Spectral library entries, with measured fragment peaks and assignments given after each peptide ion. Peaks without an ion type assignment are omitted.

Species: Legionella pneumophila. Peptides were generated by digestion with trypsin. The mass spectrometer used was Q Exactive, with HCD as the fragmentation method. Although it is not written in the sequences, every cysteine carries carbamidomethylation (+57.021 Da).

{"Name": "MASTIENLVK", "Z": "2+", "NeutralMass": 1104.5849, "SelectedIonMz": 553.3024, "mass": [175.090,903.516,104.053,203.085,715.437,974.553,602.352,816.484,147.113,473.309,357.177,290.117,129.103,130.087,246.181,373.154,956.542,359.265,161.092,189.087,159.077,272.107,228.135,456.246,443.257,885.507,171.077,431.215], "rel": [1000,695,620,504,302,289,277,184,153,131,104,95,93,85,81,68,64,59,52,50,46,43,41,36,33,32,32,32], "annotation": ["a2+","y8+","immonium M","b2+","y6+","y9+","y5+","y7+","y1+","y4+","internal-IEN","b3+","y1-H2O+","y1-NH3+","y2+","b4-H2O+","y9-H2O+","y3+","internal-ST-CO","internal-ST","internal-AS","b3-H2O+","internal-NL","internal-ENLV","y8-H2O++","y8-H2O+","internal-ST-H2O","internal-STIE"]}
ID confidence: 0.99

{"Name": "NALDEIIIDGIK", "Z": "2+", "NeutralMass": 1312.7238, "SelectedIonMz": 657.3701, "mass": [158.092,1015.567,186.087,1128.651,299.171,317.218,771.497,545.329,900.540,432.245,358.160,282.145,471.245,147.113,281.160,229.118,245.077,543.241,157.133,399.223,129.102,414.198,201.123,882.528,397.172,997.556,130.086,300.155,286.139,185.128,526.214,169.061,271.176,243.134], "rel": [1000,915,796,511,477,405,322,307,294,239,219,167,157,156,119,106,98,79,71,67,63,62,61,53,49,49,49,48,47,46,37,34,34,33], "annotation": ["a2+","y9+","b2+","y10+","b3+","y3+","y7+","y5+","y8+","y4+","internal-LDE","b3-NH3+","internal-LDEI","y1+","b3-H2O+","internal-LD","internal-DE","b5+","internal-AL-CO","internal-IIDG","y1-H2O+","b4+","internal-LD-CO","y8-H2O+","b4-NH3+","y9-H2O+","y1-NH3+","internal-ALD","internal-IDG","internal-AL","b5-NH3+","b2-NH3+","a3+","internal-EI"]}
ID confidence: 0.99

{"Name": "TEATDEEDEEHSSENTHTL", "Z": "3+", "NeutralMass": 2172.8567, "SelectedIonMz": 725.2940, "mass": [231.098,203.103,110.072,972.391,302.134,963.386,936.872,888.405,886.349,370.208,927.867,828.835,1025.464,284.124,173.092,233.149,877.844,245.077,819.831,213.087,764.314,239.114,801.373,352.198,102.055,217.082,877.344,374.119,870.394,699.793,145.097,1007.454,585.300,1154.509,417.161,513.236,385.171,783.363,1398.582], "rel": [1000,934,246,213,183,139,113,100,92,83,72,71,69,61,61,61,54,53,52,48,47,47,45,45,43,42,41,39,37,36,33,31,31,30,27,27,25,23,23], "annotation": ["b2+","a2+","immonium H","y17++","b3+","y17-H2O++","y16++","y8+","y15++","y3+","y16-H2O++","y14++","y9+","b3-H2O+","internal-AT","y2+","y15-NH3++","internal-DE","y14-H2O++","b2-H2O+","y13++","internal-TH","y7+","y3-H2O+","immonium E","internal-TD","y15-H2O++","internal-DEE","y8-H2O+","y12++","internal-AT-CO","y9-H2O+","y5+","y10+","internal-EATD","y9++","b4-H2O+","y7-H2O+","y12+"]}
ID confidence: 0.99

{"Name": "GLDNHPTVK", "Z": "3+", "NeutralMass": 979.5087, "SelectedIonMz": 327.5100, "mass": [143.118,444.282,147.113,110.072,129.102,130.086,405.709,367.136,171.113,246.181,581.340,397.195,291.174,280.165,348.195,235.119,426.271,252.109,347.229,563.330,230.077,181.097,199.108,222.644,298.176,396.703,202.082,329.218,339.682,224.114,435.235], "rel": [1000,260,242,239,200,186,159,148,119,73,68,63,59,51,50,50,49,47,45,45,36,34,27,26,23,21,20,18,15,14,14], "annotation": ["a2+","y4+","y1+","immonium H","y1-H2O+","y1-NH3+","y7++","internal-DNH","b2+","y2+","y5+","y7-NH3++","y5++","internal-PTV-H2O","y6++","internal-HP","y4-H2O+","internal-NH","y3+","y5-H2O+","internal-DN","internal-PT-H2O","internal-PT","y4++","internal-PTV","y7-H2O++","internal-DN-CO","y3-H2O+","y6-NH3++","internal-NH-CO","internal-HPTV"]}
ID confidence: 0.99

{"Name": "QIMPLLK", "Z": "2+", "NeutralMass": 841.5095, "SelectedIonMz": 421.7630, "mass": [470.335,104.053,412.757,147.113,601.376,565.318,260.197,129.103,355.180,130.087,211.145,214.155,224.140,324.229,342.185,183.150,373.282,678.403,452.233,235.671,455.270,242.187,242.150,101.072,356.164,301.191,225.124,199.181,714.461,453.218,452.324,229.101,227.176,201.106], "rel": [1000,723,471,465,432,415,410,288,269,267,260,233,201,165,129,115,107,86,72,68,63,60,60,55,51,42,39,38,35,30,28,20,20,15], "annotation": ["y4+","immonium M","parent-H2O++","y1+","y5+","b5-H2O+","y2+","y1-H2O+","b3-H2O+","y1-NH3+","internal-PL","a2+","b2-H2O+","internal-PLL","internal-IMP","internal-PL-CO","y3+","b6-H2O+","b4-H2O+","y4++","internal-IMPL","y2-H2O+","b2+","a1+","b3-NH3+","y5++","b2-NH3+","internal-LL-CO","y6+","b4-NH3+","y4-H2O+","internal-MP","internal-LL","internal-MP-CO"]}
ID confidence: 0.99